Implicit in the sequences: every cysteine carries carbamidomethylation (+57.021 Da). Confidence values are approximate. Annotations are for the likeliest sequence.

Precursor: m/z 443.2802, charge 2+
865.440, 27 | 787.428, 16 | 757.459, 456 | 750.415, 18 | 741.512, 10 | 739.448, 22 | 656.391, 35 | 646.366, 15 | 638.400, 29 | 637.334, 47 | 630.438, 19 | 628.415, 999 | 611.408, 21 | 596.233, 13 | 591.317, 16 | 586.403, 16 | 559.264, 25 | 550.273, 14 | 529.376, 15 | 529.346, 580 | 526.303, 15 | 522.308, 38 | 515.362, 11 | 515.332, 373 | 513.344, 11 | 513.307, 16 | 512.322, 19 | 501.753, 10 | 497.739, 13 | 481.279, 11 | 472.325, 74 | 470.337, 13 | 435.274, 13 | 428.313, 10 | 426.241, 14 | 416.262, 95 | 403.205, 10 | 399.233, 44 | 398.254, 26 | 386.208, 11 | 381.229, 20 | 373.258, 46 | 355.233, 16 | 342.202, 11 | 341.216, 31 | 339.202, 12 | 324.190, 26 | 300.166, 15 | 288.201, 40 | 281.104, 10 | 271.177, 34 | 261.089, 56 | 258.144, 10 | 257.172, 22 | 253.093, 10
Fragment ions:
258.144 b3
339.202 b4-H2O
355.233 int(VGVV)
373.258 y3
472.325 y4
512.322 y5-NH3
513.307 b6
529.346 y5
628.415 y6
741.512 y7
Candidate: SGIVGVVVR
ID confidence: 0.99
Modified residues: none
Elemental formula: C39H72N12O11
Bond coverage: 5 of 8
Measured neutral mass: 884.546 Da

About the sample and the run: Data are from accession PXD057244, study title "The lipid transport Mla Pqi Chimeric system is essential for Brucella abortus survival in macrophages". Sample organism: Brucella abortus. The study characterises Mpc, a lipid transport complex with homology to the Mla and Pqi systems, in Brucella abortus, looking at its roles in envelope stress tolerance, macrophage survival and outer membrane vesicle lipid composition. This proteomics dataset is a Strep-tag pull-down of MpcA from a strain carrying chromosomal MpcA-StrepTag, used to identify its interaction partners. Recorded for this sample: material: cell lysate; extract: Strep-tag affinity pull-down of MpcA (MagStrep XT beads). Proteins were subjected to digestion with trypsin. Instrument for these spectra: timsTOF Pro.